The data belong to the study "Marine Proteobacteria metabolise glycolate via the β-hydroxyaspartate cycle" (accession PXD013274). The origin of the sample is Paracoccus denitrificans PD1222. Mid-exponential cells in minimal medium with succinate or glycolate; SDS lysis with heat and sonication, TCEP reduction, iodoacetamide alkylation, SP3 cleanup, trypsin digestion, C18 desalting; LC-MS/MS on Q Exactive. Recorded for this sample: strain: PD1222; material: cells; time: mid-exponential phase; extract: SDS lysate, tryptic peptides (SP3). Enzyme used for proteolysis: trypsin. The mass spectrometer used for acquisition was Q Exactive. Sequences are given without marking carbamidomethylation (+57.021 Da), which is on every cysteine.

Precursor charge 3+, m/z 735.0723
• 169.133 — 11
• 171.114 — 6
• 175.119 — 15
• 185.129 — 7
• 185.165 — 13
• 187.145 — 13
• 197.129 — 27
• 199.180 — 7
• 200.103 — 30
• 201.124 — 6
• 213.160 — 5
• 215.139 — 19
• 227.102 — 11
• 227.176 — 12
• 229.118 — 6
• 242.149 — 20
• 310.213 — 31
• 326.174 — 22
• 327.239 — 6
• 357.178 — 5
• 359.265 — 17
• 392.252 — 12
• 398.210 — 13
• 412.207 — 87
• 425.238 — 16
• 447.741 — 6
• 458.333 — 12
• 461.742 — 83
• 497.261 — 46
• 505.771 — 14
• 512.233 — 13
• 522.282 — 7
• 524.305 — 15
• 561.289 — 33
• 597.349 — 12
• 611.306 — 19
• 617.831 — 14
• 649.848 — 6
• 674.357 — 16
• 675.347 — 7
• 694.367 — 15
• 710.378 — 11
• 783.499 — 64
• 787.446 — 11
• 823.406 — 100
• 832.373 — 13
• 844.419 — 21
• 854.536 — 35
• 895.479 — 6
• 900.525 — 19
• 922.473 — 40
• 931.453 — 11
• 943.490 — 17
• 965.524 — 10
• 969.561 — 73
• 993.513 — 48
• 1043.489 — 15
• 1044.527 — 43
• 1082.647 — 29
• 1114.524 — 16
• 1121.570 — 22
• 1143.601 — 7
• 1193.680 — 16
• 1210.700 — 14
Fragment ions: 359.265 y3, 458.333 y4, 783.499 y7, 392.252 y7^2+, 854.536 y8, 969.561 y9, 1082.647 y10, 1210.700 y11, 522.282 b4, 694.367 b6, 823.406 b7, 412.207 b7^2+, 922.473 b8, 461.742 b8^2+, 993.513 b9, 497.261 b9^2+, 1121.570 b10, 561.289 b10^2+, 617.831 b11^2+, 675.347 b12^2+, 1193.680 y11-NH3, 597.349 y11-NH3^2+, 965.524 a9, 171.114 internal VA, 185.165 internal VI-CO, 200.103 internal AQ, 201.124 internal VT, 213.160 internal VI, 227.102 internal PE, 229.118 internal EV, 242.149 internal QL, 326.174 internal PEV, 357.178 internal QLD, 425.238 internal PEVV, 524.305 internal PEVVV
Best hit: HREVTAEVAQLDAPEVVVIK 0.99
Modifications: none; Mass error: -2.6 ppm; Explained intensity: 69%; Bonds covered: 11 of 19; Protein's organism: Paracoccus denitrificans; Measured neutral mass: 2202.195 Da; Stretches of unproven order: H1-V4, T5-A6, P14-V16, V18-K20